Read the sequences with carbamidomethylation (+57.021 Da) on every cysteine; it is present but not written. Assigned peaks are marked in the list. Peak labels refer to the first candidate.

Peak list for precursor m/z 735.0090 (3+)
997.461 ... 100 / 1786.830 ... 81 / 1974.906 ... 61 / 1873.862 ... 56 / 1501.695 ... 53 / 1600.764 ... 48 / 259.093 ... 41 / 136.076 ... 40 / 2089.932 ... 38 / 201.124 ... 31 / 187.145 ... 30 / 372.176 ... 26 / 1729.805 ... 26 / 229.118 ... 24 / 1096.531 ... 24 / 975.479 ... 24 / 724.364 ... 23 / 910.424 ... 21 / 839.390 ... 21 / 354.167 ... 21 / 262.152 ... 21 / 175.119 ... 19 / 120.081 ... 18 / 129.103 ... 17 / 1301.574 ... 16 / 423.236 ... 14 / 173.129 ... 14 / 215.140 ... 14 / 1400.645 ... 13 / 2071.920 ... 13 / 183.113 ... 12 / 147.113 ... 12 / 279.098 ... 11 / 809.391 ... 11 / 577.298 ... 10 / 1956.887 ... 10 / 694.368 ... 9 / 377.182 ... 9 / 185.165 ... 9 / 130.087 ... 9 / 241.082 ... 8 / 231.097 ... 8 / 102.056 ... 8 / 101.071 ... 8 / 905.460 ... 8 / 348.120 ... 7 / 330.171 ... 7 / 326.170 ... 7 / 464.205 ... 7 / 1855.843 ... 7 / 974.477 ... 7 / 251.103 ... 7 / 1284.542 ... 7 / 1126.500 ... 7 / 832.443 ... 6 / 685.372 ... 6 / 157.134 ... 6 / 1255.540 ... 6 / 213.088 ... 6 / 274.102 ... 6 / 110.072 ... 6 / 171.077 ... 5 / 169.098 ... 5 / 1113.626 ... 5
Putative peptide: no confident match
Observed mass: 2202.005 Da

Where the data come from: Source species: Trypanosoma brucei. Conditions of this sample: material: cells; time: bloodstream form. Cleavage enzyme: trypsin. The instrument was Q Exactive. Fragment m/z values are singly charged equivalents where a charge could be assigned, and as recorded otherwise.